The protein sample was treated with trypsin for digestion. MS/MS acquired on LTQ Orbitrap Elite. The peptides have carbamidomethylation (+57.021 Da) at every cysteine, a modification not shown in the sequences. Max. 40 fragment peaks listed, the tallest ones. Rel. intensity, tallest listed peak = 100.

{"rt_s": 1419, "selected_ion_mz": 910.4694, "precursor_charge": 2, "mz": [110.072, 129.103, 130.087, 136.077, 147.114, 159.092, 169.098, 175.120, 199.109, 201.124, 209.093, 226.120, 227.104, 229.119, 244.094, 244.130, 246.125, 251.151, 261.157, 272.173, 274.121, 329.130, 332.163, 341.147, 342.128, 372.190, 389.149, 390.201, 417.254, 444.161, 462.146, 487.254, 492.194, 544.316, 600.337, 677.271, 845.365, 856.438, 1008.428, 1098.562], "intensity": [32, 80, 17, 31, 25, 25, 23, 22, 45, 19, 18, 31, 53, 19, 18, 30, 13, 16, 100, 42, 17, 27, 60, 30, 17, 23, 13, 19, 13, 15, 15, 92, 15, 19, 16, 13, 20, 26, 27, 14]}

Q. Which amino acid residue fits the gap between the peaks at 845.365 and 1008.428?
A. The observed gap, 163.063, agrees with the residue mass of tyrosine (Y), 163.063.

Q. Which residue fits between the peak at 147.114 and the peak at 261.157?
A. The spacing of 114.043 matches asparagine (N), whose residue mass is 114.043.

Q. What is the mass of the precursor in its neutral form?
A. Evaluating 2 × (m/z − 1.00728) gives 1818.924 Da.

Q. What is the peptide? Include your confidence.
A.
  KSWDCPAYIVLPENK (confidence 99%)

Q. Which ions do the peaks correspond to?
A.
| m/z | ion |
|---|---|
| 129.103 | y1-18 |
| 130.087 | y1-17 |
| 136.077 | immonium Y |
| 147.114 | y1 |
| 159.092 | immonium W |
| 169.098 | int(PA) |
| 199.109 | b2-17 |
| 209.093 | int(PE-18) |
| 227.104 | int(PE) |
| 244.094 | int(EN) |
| 244.130 | y2-17 |
| 246.125 | int(SW-28) |
| 261.157 | y2 |
| 274.121 | int(SW) |
| 329.130 | int(CPA) |
| 332.163 | int(PAY) |
| 341.147 | int(PEN) |
| 372.190 | y3-18 |
| 389.149 | int(SWD) |
| 390.201 | y3 |
| 462.146 | int(WDC) |
| 487.254 | y4 |
| 492.194 | int(CPAY) |
| 544.316 | int(PAYIV) |
| 600.337 | y5 |
| 677.271 | b5 |
| 845.365 | b7 |
| 1008.428 | b8 |

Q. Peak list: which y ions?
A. y1, y2, y3, y4 and y5.

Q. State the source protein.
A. Elongation factor Tu, mitochondrial (CLF_106477, G7YF88, Clonorchis sinensis), residues 337 to 351; number of other genes with the same peptide: 1.